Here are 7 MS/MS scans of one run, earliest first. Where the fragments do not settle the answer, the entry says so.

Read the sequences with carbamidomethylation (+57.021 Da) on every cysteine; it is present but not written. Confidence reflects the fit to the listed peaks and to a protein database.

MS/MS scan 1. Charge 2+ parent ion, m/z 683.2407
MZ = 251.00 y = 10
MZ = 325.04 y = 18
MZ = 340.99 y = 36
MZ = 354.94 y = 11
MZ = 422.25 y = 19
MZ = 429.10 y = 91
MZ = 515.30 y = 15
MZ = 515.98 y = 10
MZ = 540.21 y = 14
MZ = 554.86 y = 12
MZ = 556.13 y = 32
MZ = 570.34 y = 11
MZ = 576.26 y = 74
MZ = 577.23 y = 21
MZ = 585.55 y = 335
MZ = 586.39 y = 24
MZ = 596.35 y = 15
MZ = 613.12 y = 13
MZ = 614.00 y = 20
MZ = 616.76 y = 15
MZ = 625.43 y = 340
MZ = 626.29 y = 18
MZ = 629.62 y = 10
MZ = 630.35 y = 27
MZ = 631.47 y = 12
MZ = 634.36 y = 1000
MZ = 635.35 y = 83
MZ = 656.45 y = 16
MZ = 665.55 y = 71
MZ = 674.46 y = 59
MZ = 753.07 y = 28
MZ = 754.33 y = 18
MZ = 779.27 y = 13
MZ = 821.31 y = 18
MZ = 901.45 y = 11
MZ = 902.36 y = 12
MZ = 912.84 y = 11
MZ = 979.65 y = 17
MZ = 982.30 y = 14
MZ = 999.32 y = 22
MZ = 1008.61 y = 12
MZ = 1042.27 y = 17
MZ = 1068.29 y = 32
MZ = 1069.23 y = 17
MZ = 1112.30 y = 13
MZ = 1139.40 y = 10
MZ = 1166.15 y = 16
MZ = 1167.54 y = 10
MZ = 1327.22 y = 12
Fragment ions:
* 630.35 = y6
* 999.32 = y9 +SS(ph)D
* 901.45 = y9-H3PO4
* 1068.29 = y10-H3PO4
* 1139.40 = y11-H3PO4
* 753.07 = b7-H3PO4
* 634.36 = p-H3PO4 2+
* 674.46 = p-H2O 2+
* 631.47 = y6 M+1
* 1069.23 = y10-H3PO4 M+1
First choice: KAS(ph)SS(ph)DDEGGPR
P(correct): 50%
Other contenders: KAS(ph)S(ph)SDDEGGPR (35%); KASS(ph)S(ph)DDEGGPR (10%)
The site of the modification is ambiguous.
Species: Mus musculus
Neutral mass: 1364.467 Da

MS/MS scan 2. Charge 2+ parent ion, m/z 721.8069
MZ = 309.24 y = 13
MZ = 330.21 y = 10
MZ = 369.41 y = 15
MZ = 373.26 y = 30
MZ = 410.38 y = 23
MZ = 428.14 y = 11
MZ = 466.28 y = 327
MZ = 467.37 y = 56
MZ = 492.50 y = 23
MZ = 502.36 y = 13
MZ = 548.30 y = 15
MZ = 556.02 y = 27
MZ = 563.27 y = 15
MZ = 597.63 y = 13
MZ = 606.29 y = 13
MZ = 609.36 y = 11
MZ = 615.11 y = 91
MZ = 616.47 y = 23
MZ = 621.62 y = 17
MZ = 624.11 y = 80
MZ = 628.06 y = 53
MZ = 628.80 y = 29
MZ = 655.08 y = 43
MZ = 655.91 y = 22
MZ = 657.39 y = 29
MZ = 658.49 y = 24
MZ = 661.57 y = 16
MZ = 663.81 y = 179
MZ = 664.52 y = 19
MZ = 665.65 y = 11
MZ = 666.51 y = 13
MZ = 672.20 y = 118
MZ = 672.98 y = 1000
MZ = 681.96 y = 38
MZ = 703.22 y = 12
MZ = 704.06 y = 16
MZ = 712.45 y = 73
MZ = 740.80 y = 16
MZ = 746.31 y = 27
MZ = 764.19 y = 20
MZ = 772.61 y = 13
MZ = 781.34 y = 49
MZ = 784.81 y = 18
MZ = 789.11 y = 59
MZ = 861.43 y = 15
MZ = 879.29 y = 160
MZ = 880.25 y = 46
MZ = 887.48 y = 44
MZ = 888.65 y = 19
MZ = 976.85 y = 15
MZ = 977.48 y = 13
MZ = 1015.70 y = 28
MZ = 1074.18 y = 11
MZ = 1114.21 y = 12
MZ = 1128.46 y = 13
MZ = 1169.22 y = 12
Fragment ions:
* 466.28 = y4
* 887.48 = y7 +S(ph)SS(ph)
* 615.11 = y5-H2O
* 616.47 = y5-NH3
* 410.38 = b4-H2O
* 712.45 = b7-H3PO4
* 879.29 = b8-H3PO4
* 672.98 = p-H3PO4 2+
* 467.37 = y4 M+1
* 880.25 = b8-H3PO4 M+1
* 888.65 = y7 M+1
First choice: AVQEKS(ph)SS(ph)PPPR
P(correct): 60%
Other contenders: AVQEKSS(ph)S(ph)PPPR (20%)
The site of the modification is ambiguous.
Species: Mus musculus
Neutral mass: 1441.599 Da

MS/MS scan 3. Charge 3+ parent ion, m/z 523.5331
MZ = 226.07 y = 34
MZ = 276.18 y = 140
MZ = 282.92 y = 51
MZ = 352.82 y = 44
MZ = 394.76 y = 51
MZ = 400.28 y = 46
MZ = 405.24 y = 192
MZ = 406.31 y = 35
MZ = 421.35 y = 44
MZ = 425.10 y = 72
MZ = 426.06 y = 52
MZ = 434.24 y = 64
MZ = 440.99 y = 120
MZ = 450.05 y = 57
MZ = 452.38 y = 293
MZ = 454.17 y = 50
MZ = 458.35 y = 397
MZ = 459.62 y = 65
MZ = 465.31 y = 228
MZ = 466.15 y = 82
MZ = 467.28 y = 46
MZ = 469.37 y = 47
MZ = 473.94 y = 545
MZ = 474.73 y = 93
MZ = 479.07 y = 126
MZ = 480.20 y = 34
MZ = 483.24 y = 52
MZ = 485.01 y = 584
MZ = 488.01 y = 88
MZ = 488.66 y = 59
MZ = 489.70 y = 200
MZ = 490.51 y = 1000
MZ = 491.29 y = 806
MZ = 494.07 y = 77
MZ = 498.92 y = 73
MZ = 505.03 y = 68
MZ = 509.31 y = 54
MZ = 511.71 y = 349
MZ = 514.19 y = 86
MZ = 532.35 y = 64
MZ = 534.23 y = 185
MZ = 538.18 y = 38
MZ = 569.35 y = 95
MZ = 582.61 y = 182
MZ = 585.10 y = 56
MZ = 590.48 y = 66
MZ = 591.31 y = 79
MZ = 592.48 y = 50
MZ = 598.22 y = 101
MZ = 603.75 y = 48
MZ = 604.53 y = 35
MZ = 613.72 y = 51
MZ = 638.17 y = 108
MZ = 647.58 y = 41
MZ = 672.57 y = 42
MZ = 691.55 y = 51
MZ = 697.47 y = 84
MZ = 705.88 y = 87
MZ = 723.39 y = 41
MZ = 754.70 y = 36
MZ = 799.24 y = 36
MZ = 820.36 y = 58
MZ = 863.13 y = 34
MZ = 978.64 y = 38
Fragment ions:
* 276.18 = y2 +TR
* 405.24 = y3 +E
* 534.23 = y4 +E
* 591.31 = y5 +G
* 705.88 = y11 2+
* 400.28 = b4
* 489.70 = b8 2+
* 582.61 = b10 2+ +GE
* 440.99 = b8-H3PO4 2+
* 598.22 = b11-H3PO4 2+
* 638.17 = b11-H2O 2+
* 490.51 = p-H3PO4 3+
* 406.31 = y3 M+1
First choice: ASKIS(ph)S(ph)EDGEETR
P(correct): 70%
Other contenders: AS(ph)KISS(ph)EDGEETR (20%); AS(ph)KIS(ph)SEDGEETR (5%)
The site of the modification is ambiguous.
Neutral mass: 1567.577 Da

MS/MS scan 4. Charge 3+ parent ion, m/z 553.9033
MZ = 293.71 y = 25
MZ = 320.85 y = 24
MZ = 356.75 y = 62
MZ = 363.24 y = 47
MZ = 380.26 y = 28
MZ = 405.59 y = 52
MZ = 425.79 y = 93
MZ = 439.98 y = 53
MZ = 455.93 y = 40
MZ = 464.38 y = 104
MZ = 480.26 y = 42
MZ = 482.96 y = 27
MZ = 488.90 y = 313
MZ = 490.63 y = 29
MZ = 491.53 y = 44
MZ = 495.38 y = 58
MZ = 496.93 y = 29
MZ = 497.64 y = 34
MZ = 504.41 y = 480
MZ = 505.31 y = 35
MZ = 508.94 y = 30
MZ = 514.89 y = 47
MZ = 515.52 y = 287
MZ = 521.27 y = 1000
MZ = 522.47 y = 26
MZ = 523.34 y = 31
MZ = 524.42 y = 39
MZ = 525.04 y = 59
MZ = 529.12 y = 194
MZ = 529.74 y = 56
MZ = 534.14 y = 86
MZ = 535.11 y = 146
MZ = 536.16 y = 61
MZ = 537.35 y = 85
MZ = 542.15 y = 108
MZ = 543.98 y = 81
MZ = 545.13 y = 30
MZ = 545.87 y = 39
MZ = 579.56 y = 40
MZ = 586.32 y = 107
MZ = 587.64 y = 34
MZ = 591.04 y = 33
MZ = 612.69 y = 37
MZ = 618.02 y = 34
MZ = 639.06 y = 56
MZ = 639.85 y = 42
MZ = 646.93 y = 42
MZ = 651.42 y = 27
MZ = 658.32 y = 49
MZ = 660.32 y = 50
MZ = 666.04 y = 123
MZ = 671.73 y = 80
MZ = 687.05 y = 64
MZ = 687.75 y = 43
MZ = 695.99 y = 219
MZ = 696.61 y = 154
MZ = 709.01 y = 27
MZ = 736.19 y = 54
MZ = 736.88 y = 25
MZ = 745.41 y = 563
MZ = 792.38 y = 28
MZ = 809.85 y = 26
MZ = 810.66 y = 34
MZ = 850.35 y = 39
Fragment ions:
* 488.90 = y5
* 534.14 = y10 2+
* 745.41 = y13 2+ +VRS(ph)
* 587.64 = b11-H3PO4 2+
* 425.79 = b7 2+ or b4
* 464.38 = y13-H3PO4 3+ or y12 3+
* 537.35 = b9 2+ or b10-H3PO4 2+
* 586.32 = b10 2+ or y6
* 695.99 = y12 2+ or y13-H3PO4 2+
* 521.27 = p-H3PO4 3+
First choice: GIVRS(ph)PCGS(ph)PTGSPK
P(correct): 80%
Other contenders: GIVRS(ph)PCGSPTGS(ph)PK (10%)
The site of the modification is ambiguous.
Species: Mus musculus
Neutral mass: 1658.688 Da

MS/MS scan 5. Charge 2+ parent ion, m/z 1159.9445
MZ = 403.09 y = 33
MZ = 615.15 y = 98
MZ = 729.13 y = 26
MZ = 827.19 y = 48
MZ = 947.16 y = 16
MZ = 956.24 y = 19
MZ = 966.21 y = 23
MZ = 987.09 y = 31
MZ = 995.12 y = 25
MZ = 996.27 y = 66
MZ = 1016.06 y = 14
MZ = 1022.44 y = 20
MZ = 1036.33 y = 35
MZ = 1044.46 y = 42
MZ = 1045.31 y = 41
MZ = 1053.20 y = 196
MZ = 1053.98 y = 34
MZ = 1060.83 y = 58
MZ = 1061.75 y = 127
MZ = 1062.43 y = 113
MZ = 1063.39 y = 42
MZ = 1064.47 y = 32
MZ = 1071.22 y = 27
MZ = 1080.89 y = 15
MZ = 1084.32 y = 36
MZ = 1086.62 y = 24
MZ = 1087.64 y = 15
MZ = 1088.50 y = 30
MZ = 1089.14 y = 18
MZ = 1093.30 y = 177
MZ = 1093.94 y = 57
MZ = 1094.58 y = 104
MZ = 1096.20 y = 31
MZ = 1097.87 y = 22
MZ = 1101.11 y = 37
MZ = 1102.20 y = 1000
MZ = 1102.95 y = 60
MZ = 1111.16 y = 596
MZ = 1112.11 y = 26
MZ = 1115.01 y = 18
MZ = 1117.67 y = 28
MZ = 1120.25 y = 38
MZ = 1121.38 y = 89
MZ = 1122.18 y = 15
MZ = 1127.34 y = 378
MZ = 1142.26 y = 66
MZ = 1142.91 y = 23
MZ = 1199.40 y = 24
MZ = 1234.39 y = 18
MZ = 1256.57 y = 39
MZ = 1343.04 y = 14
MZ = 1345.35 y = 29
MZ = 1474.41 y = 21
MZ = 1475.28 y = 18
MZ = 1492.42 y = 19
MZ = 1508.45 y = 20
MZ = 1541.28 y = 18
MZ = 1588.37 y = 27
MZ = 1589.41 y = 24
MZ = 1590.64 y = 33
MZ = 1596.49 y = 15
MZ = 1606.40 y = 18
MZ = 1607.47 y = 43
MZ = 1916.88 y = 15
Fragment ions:
* 403.09 = y3 +LDR
* 615.15 = y5 +PD
* 966.21 = y8 +PSS(ph)
* 1063.39 = y9 +P
* 1120.25 = y10 +G
* 1607.47 = y14
* 827.19 = b7
* 956.24 = b8 +E
* 1199.40 = b10 +EN
* 1022.44 = y10-H3PO4
* 1345.35 = y12-H2O
* 1474.41 = y13-H2O
* 1590.64 = y14-NH3
* 1596.49 = y15-H3PO4
* 729.13 = b7-H3PO4
* 1606.40 = b15-H3PO4
* 1111.16 = p-H3PO4 2+
* 1064.47 = y9 M+1
* 1475.28 = y13-H2O M+1
First choice: TEARS(ph)SDEENGPPSS(ph)PDLDR
P(correct): 40%
Other contenders: TEARSS(ph)DEENGPPSS(ph)PDLDR (25%); T(ph)EARSSDEENGPPSS(ph)PDLDR (20%); TEARS(ph)SDEENGPPS(ph)SPDLDR (5%)
The site of the modification is ambiguous.
Species: Mus musculus
Neutral mass: 2317.874 Da

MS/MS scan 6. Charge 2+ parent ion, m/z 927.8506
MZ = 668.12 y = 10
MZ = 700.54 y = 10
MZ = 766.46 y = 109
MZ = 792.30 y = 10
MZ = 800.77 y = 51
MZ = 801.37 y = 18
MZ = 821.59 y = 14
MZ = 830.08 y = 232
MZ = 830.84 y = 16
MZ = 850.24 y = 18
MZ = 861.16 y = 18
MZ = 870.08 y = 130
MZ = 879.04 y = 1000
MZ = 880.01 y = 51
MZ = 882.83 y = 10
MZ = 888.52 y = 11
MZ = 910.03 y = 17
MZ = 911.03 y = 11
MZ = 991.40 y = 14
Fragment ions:
* 766.46 = y12 2+
* 800.77 = y13-H3PO4 2+
* 801.37 = b8-H3PO4
* 879.04 = p-H3PO4 2+
First choice: GVS(ph)DEDTDEEKET(ph)LK
P(correct): 35%
Other contenders: GVS(ph)DEDT(ph)DEEKETLK (20%)
The site of the modification is ambiguous.
Neutral mass: 1853.687 Da

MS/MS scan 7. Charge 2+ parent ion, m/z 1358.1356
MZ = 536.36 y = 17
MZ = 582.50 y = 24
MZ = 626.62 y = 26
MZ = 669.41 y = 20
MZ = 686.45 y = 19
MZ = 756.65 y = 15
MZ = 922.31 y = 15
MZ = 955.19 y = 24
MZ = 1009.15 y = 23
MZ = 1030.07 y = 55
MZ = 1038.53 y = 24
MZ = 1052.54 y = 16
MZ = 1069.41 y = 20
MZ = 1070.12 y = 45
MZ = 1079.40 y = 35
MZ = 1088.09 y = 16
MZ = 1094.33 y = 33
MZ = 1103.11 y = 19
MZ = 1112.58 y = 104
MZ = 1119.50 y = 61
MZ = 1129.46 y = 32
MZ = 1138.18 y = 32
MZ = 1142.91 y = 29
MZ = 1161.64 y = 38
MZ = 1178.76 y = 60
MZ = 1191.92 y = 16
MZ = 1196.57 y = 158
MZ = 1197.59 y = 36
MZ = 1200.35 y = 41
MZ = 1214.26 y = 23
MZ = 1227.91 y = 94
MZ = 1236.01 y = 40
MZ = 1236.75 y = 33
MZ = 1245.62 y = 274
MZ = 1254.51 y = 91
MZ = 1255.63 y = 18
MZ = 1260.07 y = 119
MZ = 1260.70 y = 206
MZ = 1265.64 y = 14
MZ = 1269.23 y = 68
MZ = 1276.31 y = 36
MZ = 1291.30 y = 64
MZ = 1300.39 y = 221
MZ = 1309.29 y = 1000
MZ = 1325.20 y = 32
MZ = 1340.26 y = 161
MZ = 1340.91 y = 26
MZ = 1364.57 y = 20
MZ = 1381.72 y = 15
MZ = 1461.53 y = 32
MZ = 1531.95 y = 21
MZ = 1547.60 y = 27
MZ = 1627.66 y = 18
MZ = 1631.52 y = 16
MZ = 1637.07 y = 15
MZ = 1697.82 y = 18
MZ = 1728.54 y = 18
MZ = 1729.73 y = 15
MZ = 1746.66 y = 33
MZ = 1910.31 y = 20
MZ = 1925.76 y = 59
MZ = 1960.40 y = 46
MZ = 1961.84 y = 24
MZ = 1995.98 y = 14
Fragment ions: none made
First choice: no peptide assigned
Neutral mass: 2714.257 Da

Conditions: Organism of origin: Mus musculus. Sample conditions: run type: fraction series; material: testis; extract: phosphopeptides, SCX-IMAC enrichment; fraction: 6. The proteins were cleaved with trypsin. Instrument: LTQ Orbitrap; fragmentation: CID. Expect fragment mass errors of up to 0.5 m/z.